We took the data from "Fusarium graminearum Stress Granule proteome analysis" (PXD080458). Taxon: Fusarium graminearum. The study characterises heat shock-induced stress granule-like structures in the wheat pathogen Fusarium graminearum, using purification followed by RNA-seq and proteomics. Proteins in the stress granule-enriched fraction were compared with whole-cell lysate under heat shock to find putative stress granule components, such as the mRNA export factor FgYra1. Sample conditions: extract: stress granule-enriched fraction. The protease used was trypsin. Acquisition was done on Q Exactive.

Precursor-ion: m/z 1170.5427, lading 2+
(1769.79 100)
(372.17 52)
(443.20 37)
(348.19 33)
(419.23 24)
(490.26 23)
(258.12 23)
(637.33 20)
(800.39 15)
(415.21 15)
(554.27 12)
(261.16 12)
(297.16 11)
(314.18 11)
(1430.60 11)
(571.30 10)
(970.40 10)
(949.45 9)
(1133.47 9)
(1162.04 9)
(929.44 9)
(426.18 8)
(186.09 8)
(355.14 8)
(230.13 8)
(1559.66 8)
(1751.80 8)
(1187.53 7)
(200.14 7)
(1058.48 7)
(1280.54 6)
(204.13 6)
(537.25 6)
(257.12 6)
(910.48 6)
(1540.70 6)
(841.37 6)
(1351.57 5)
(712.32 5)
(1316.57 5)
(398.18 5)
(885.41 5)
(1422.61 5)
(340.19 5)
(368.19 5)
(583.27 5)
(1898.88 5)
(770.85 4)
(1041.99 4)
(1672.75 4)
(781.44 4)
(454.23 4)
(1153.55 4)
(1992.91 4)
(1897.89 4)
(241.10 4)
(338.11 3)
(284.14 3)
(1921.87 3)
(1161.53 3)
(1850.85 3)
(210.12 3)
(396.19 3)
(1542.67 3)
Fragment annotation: 204.13: y2, 261.16: y3, 348.19: y4, 419.23: y5, 490.26: y6, 637.33: y7, 800.39: y8, 929.44: y9, 1058.48: y10, 1187.53: y11, 1316.57: y12, 1430.60: y13, 1559.66: y14, 1672.75: y15, 1769.79: y16, 885.41: y16(2+), 1897.89: y17, 949.45: y17(2+), 1041.99: y19(2+), 258.12: b2, 372.17: b3, 443.20: b4, 571.30: b5, 781.44: b7, 910.48: b8, 1540.70: b13, 770.85: b13(2+), 1850.85: b15, 1921.87: b16, 1992.91: b17, 1751.80: y16-18, 355.14: b3-17, 426.18: b4-17, 554.27: b5-17, 230.13: a2, 415.21: a4, 1161.53: precursor-18(2+), 1162.04: precursor-17(2+), 186.09: internal-AN, 200.14: internal-AK, 257.12: internal-ANA, 314.18: internal-NAK, 340.19: internal-PLE, 454.23: internal-PLEN, 583.27: internal-PLENE, 712.32: internal-PLENEE
Best candidate: WANAKPLENEEEEYFAASGGK (firm)
Theoretical neutral mass: 2339.0706 Da
Precursor error: +0.1 ppm
Share of listed intensity explained: 86%
Source protein: Hyaluronan/mRNA-binding protein domain-containing protein (FUG_LOCUS103866, A0A4E9E6Y0)
Residues: 212-232
Measured neutral mass: 2339.071 Da
Order taken from the database: W1-A2, G20-K21